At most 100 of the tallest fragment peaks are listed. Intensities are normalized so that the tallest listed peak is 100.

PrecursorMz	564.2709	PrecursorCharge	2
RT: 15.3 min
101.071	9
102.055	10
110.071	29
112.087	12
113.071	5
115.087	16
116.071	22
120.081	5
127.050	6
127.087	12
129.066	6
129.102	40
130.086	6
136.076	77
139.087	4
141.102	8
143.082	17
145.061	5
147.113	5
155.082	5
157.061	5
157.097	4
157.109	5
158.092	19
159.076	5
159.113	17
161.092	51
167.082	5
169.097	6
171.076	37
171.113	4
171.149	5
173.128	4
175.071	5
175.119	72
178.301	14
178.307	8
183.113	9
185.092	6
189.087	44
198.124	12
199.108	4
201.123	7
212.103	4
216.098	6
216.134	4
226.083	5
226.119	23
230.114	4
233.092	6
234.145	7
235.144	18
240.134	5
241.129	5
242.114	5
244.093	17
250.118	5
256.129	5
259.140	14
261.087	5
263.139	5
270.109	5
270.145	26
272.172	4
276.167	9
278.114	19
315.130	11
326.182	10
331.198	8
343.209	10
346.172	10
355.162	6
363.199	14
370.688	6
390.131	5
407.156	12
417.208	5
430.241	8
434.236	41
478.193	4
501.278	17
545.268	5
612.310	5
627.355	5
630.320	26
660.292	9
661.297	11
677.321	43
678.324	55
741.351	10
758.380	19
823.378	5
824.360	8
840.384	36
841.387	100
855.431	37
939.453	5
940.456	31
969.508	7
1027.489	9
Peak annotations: 136.076 -> imm(Y) | 175.119 -> y1 | 161.092 -> a2 | 189.087 -> b2 | 677.321 -> y6 | 434.236 -> y4 | 171.076 -> b2-H2O | 840.384 -> y7 | 270.145 -> b3-H2O | 158.092 -> y1-NH3 | 363.199 -> y3 | 259.140 -> y2-NH3 | 112.087 -> imm(R-NH3) | 407.156 -> YNE internal | 315.130 -> NEA internal | 346.172 -> y3-NH3 | 102.055 -> imm(E) | 660.292 -> y6-NH3 | 276.167 -> y2 | 417.208 -> y4-NH3 | 939.453 -> y8 | 157.109 -> y1-H2O | 545.268 -> y5-H2O | 478.193 -> YNEA internal
What it could be:
#1 TSVYNEASTR: near certain
Monoisotopic mass: 1126.5255 Da
Error: +1.6 ppm
Share of listed intensity explained: 39%
Protein match: Basement membrane-specific heparan sulfate proteoglycan core protein (O3P69_003490, A0AAW0UMJ9)
Protein positions: 1280-1289
Taxon: Scylla paramamosain
Precursor neutral mass: 1126.527 Da
Residues whose order the peaks leave open: T1-S2, N5-E6

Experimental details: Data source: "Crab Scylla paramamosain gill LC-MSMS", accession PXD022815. The analysed material came from Scylla paramamosain. Enzyme used for proteolysis: trypsin. Tandem mass spectra were obtained on Orbitrap Fusion Lumos by means of HCD fragmentation.